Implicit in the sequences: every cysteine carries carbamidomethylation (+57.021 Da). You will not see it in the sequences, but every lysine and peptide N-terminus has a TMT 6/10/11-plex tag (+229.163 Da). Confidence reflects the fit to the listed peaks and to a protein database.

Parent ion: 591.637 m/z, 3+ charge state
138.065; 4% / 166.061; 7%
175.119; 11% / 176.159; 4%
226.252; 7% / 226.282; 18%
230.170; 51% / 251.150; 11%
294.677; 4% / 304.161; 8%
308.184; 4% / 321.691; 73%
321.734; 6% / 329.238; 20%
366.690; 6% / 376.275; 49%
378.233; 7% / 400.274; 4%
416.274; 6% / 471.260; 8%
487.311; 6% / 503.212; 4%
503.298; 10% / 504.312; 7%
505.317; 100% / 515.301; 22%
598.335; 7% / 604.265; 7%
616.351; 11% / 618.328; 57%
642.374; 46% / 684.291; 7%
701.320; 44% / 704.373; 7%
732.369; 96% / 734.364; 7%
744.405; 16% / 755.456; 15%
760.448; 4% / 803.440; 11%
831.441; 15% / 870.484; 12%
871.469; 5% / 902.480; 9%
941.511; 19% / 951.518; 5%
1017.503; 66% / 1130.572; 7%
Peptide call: LGDTQQSIPGNEER
Confidence: 98%
Next best: none
Modified residues: only the fixed ones | Chemical formula: C70[13C]4H122N21[15N]O28 | Calculated mass: 1771.8903 Da | Matched intensity: 21% | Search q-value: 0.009
Peak annotations: 175.119 y1; 230.170 tag ion; 304.161 y2; 400.274 b2; 487.311 a3; 515.301 b3; 598.335 b4-H2O; 604.265 y5; 616.351 b4; 684.291 y6-NH3; 701.320 y6; 744.405 b5

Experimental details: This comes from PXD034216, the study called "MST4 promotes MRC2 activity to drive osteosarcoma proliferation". Organism(s): Homo sapiens. The sample: strain: SaOS-2; material: osteosarcoma cells; tmt mix: MST4 overexpression and empty vector control, three replicates each. The digest was prepared with trypsin. MS2 spectra: HCD, acquired on Orbitrap Fusion.